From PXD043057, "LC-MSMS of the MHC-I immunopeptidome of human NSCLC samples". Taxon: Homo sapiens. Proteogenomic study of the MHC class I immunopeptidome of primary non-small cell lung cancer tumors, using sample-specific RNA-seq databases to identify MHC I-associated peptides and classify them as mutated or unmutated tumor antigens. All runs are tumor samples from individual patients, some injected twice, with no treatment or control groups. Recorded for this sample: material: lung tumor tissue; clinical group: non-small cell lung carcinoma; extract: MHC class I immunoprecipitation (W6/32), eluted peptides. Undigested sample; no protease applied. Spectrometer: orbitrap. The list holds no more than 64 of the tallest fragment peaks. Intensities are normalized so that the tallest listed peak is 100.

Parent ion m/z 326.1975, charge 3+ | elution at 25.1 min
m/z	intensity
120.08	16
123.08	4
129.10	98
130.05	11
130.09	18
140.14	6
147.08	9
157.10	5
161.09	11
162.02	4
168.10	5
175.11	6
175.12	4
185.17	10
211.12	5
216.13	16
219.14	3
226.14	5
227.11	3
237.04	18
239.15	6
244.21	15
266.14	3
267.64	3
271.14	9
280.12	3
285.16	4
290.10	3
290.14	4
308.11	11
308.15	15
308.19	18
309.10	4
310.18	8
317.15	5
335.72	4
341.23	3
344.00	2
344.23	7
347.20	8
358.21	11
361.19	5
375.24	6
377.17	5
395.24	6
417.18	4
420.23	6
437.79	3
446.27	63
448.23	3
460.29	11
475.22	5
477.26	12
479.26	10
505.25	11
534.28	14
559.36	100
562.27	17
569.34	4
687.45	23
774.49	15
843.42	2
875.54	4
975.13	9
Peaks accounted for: a2 at 175.11, y2 at 219.14, y6-17(2+) at 335.72, int(IAR) at 341.23, y6(2+) at 344.23, y3-17 at 358.21, y3 at 375.24, y4 at 446.27, y5 at 559.36, y6 at 687.45, y7 at 774.49, y8 at 875.54
Peptide call: TTSKIARTV
Est. probability: 0.99
Calculated monoisotopic mass: 975.5713 Da; Bonds covered: 7 of 8; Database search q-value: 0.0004